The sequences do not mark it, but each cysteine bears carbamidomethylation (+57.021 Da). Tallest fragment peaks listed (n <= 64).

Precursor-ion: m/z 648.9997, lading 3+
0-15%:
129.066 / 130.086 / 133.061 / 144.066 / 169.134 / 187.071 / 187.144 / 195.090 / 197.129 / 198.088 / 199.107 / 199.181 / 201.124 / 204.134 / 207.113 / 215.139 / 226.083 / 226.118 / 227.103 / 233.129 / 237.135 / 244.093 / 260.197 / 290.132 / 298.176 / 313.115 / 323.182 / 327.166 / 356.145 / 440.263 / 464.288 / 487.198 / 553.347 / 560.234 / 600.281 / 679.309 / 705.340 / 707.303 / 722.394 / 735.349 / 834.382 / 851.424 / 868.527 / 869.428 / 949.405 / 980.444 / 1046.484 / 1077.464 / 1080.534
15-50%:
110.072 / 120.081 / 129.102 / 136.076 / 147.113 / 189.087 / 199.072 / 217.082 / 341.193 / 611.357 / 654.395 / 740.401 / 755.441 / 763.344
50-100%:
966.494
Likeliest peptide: YPQTCLADQLTTLVHGK (0.99)
Mods: only the fixed ones
Elemental formula: C85H137N23O27S
Theoretical neutral mass: 1943.9775 Da
Matched intensity: 40%
Cleavages seen: 11 of 16
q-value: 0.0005
Measured neutral mass: 1943.977 Da
Annotation: immonium H at 110.072 | y1-18 at 129.102 | y1-17 at 130.086 | immonium Y at 136.076 | y1 at 147.113 | y2 at 204.134 | a2 at 233.129 | y3-18 at 323.182 | int PQT at 327.166 | y3 at 341.193 | y4 at 440.263 | int PQTC at 487.198 | y5 at 553.347 | int PQTCL at 600.281 | y6 at 654.395 | a6 at 735.349 | y7 at 755.441 | b6 at 763.344 | b7 at 834.382 | y8 at 868.527 | b8 at 949.405 | b9 at 1077.464

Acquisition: Organisms in this study: Spodoptera frugiperda and Trichoplusia ni. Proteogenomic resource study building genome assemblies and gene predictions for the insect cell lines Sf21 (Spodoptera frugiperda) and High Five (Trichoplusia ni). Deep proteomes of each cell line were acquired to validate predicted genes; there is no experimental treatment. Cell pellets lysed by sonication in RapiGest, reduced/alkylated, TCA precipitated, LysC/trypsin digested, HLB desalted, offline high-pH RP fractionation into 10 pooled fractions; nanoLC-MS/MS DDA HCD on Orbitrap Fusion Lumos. Experimental condition: strain: Sf21; material: cells; extract: tryptic peptides, high pH reversed-phase prefractionated; method: MaxQuant Andromeda peak list, HCD FTMS. The peptides come from proteins digested with trypsin. Multiply charged fragments may be listed at their singly charged m/z, since the data were charge-deconvoluted.